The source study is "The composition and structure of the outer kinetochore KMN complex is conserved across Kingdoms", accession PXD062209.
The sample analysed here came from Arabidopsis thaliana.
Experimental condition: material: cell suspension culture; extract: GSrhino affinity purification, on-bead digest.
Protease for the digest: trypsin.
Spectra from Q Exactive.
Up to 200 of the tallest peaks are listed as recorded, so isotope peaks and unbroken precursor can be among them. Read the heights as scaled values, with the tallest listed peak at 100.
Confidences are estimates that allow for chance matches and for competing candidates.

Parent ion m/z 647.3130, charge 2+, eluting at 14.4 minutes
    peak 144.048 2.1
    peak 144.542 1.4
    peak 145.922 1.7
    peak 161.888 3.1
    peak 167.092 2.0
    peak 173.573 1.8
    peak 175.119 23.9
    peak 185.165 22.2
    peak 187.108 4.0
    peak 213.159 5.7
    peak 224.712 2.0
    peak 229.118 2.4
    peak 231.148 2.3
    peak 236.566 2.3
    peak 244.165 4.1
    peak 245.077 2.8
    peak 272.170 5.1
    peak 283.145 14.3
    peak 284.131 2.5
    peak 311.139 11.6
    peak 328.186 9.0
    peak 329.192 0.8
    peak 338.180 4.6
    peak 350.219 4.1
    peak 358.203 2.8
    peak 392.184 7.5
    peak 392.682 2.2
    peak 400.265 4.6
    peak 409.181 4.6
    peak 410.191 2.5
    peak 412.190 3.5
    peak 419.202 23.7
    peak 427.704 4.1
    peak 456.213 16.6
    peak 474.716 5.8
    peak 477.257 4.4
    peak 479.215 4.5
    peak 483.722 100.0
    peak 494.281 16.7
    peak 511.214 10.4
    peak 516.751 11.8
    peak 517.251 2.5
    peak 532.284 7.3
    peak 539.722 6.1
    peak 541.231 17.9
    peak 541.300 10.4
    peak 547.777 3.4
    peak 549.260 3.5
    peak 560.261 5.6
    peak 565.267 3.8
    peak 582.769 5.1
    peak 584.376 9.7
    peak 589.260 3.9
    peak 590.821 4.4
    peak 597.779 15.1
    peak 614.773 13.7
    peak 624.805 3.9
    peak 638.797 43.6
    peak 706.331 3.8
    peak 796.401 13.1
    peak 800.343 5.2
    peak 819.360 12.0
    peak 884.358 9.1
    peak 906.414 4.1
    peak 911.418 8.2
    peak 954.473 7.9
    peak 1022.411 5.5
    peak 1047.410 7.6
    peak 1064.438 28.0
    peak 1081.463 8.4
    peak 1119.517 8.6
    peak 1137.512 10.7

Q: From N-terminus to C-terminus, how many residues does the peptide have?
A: 10 residues.

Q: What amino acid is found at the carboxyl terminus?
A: R (arginine).

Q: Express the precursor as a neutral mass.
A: It comes to 1292.611 Da, via (m/z − 1.00728) × 2.

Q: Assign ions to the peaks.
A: 483.722 y7^2, 638.797 p-NH3^2, 1064.438 y8-NH3, 175.119 y1, 419.202 y6^2, 185.165 a2, 541.231 y8^2, 494.281 y3, 597.779 y9^2, 328.186 b3, 1119.517 b9, 1081.463 y8, 474.716 y7-H2O^2, 213.159 b2, 560.261 b9^2, 800.343 b7, 477.257 y3-NH3, 589.260 y9-NH3^2, 706.331 y5-NH3, 245.077 int(DE), 410.191 y6-H2O^2, 229.118 int(LD), 329.192 b3 M+1

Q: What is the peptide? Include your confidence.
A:
  VLDENNDYRR - 0.98

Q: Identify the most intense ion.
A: You are looking at y7^2 at m/z 483.722, which corresponds to the last 7 residues (ENNDYRR), charge 2+.